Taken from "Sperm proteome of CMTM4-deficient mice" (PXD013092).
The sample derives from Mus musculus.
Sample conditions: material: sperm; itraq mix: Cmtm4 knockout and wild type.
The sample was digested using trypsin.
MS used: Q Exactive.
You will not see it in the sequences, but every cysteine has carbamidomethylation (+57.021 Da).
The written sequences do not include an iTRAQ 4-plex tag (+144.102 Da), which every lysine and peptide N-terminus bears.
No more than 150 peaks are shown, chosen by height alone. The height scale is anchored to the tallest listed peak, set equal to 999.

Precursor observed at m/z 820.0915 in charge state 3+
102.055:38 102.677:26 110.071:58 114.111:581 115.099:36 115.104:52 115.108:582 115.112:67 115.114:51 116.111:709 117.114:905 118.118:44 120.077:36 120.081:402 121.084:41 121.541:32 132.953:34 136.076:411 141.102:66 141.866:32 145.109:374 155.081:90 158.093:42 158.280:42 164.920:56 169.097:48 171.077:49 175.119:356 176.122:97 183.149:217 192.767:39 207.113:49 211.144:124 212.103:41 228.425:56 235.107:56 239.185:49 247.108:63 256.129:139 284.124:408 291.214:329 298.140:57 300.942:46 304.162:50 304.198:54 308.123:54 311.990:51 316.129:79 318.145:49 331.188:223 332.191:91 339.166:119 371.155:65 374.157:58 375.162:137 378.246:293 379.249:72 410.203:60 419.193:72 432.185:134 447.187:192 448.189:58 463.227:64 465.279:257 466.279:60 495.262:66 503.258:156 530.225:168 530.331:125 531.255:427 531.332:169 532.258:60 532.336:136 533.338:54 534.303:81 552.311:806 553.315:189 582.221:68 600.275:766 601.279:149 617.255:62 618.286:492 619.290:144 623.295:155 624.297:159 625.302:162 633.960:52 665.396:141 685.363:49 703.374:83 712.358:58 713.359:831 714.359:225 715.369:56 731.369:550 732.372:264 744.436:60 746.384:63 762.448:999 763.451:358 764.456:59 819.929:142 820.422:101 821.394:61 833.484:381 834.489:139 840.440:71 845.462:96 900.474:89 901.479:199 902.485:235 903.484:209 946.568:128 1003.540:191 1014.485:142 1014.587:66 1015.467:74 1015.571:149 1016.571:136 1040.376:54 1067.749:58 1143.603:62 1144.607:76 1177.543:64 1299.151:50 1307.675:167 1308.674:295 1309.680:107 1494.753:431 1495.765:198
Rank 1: DDGVSIPGEYTSFLAPISSSK
Certainty: confident
Could also be: none in contention
Modified residues: only the fixed ones; Elemental formula: C104[13C]6H172N24[15N]2O37; Error: +0.3 ppm; Intensity explained: 67%; Bond coverage: 15 of 20; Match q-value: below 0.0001; Species: Mus musculus; Neutral mass: 2457.253 Da; Order not shown by the fragments: D1-D2, P7-E9, T11-F13
Marked peaks: 102.06 is Imm-E | 114.11 is tag reporter | 115.10 is tag reporter | 115.11 is tag reporter | 115.11 is tag reporter | 115.11 is tag reporter | 116.11 is tag reporter | 117.11 is tag reporter | 118.12 is tag reporter isotope | 120.08 is Imm-F | 121.08 is Imm-F isotope | 136.08 is Imm-Y | 141.10 is AP-CO internal | 145.11 is intact tag | 155.08 is PG internal | 169.10 is AP internal | 183.15 is IP-CO internal | 207.11 is SF-CO internal | 211.14 is IP internal | 235.11 is SF internal | 284.12 is PGE internal | 291.21 is y1 | 375.16 is b2 | 378.25 is y2 | 379.25 is y2 isotope | 432.19 is b3 | 447.19 is PGEY internal | 448.19 is PGEY internal isotope | 465.28 is y3 | 466.28 is y3 isotope | 503.26 is a4 | 531.26 is b4 | 532.26 is b4 isotope | 534.30 is y4-H2O | 552.31 is y4 | 553.32 is y4 isotope | 600.28 is b5-H2O | 601.28 is b5-H2O isotope | 618.29 is b5 | 619.29 is b5 isotope | 665.40 is y5 | 703.37 is a6 | 713.36 is b6-H2O | 714.36 is b6-H2O isotope | 715.37 is b6-H2O 2nd isotope | 731.37 is b6 | 732.37 is b6 isotope | 744.44 is y6-H2O | 762.45 is y6 | 763.45 is y6 isotope | 764.46 is y6 2nd isotope | 833.48 is y7 | 834.49 is y7 isotope | 946.57 is y8 | 1014.49 is b9 | 1177.54 is b10